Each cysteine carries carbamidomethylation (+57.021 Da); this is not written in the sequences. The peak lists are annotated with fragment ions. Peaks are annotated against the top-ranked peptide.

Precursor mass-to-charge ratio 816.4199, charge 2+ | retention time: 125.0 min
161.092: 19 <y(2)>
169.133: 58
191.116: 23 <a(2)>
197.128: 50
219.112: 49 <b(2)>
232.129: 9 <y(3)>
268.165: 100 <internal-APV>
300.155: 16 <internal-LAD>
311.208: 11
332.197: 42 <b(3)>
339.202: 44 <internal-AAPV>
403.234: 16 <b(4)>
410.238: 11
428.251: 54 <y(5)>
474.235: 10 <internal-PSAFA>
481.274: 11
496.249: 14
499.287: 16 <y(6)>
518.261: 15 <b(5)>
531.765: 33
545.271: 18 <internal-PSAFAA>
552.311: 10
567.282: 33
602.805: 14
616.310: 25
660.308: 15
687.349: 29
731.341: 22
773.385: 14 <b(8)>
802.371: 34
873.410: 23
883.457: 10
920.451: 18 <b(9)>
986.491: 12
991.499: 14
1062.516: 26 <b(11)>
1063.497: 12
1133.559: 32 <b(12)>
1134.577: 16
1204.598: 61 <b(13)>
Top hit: AFLADPSAFAAAAPVAAA
How sure: 0.99
Lower-ranked matches: none
Modifications: none; Molecular formula: C76H114N18O22; Share of listed intensity explained: 56%; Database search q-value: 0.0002; Neutral mass: 1630.825 Da

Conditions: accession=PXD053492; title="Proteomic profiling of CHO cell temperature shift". Taxonomy: Cricetulus griseus. Sample details: strain: CHO-K1 (monoclonal antibody producing); material: cells; medium: SFM-II; treatment: 37 °C (no shift). Proteolysis was carried out with trypsin. Tandem mass spectra were obtained on Orbitrap Eclipse by means of HCD fragmentation.